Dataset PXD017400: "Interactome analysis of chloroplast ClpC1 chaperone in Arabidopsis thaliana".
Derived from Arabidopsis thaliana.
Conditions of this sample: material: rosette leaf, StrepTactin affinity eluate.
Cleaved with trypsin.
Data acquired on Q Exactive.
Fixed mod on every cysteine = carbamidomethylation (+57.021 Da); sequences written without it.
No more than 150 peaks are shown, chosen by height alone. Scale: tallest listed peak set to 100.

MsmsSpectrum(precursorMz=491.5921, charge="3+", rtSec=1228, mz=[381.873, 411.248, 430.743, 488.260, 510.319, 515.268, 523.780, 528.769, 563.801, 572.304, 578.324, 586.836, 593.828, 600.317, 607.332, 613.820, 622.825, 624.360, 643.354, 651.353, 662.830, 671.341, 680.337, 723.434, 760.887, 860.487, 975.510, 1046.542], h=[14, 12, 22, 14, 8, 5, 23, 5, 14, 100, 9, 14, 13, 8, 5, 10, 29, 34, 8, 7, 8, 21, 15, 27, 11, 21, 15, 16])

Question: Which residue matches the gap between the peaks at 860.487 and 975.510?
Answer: The match is aspartate (D): gap 115.023, residue mass 115.027.

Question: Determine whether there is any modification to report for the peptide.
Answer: The answer is no.

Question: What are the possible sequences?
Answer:
1. LDTPADHVNVHVR - 99%

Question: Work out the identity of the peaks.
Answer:
mz,ion
411.248,y_3
510.319,y_4
624.360,y_5
723.434,y_6
860.487,y_7
430.743,y_7 2+
975.510,y_8
488.260,y_8 2+
1046.542,y_9
523.780,y_9 2+
572.304,y_10 2+
381.873,y_10 3+
622.825,y_11 2+
680.337,y_12 2+
607.332,y_5-NH3
515.268,y_9-NH3 2+
563.801,y_10-NH3 2+
613.820,y_11-H2O 2+
671.341,y_12-H2O 2+